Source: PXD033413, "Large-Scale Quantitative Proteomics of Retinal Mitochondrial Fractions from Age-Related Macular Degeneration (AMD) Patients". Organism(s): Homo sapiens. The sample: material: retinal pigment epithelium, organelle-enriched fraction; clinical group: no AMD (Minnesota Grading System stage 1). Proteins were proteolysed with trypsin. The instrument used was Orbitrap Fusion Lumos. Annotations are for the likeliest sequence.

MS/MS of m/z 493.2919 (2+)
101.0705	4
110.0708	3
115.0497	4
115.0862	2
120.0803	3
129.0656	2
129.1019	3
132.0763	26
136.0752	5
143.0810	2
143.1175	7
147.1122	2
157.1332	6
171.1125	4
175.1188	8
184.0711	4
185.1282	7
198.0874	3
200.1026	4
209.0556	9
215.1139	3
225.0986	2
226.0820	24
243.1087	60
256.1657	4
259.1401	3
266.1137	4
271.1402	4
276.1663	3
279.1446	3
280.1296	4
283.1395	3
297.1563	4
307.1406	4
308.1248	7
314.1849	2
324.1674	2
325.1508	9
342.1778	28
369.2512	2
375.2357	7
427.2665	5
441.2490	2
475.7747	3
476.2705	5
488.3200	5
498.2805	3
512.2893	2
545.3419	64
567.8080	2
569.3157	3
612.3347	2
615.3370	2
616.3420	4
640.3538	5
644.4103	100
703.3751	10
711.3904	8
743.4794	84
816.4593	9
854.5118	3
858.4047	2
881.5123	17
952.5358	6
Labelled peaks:
175.1188,y1
276.1663,y2
375.2357,y3
488.3200,y4
545.3419,y5
644.4103,y6
743.4794,y7
243.1087,b2
342.1778,b3
441.2490,b4
259.1401,y2-NH3
854.5118,y8-NH3
427.2665,y8-H2O++
225.0986,b2-H2O
226.0820,b2-NH3
324.1674,b3-H2O
325.1508,b3-NH3
215.1139,a2
314.1849,a3
143.1175,internal-GL-CO
171.1125,internal-GL
256.1657,internal-VVG
369.2512,internal-VVGL
101.0705,immonium Q
Best match: NQVVGLVTR
Confidence in the match: confident
Mods: none
Mass error: -2.4 ppm
Share of listed intensity explained: 68%
Bond coverage: 7 of 8
Source protein: H(+)/Cl(-) exchange transporter 7 (CLCN7, P51798)
Species: Homo sapiens
Observed mass: 984.569 Da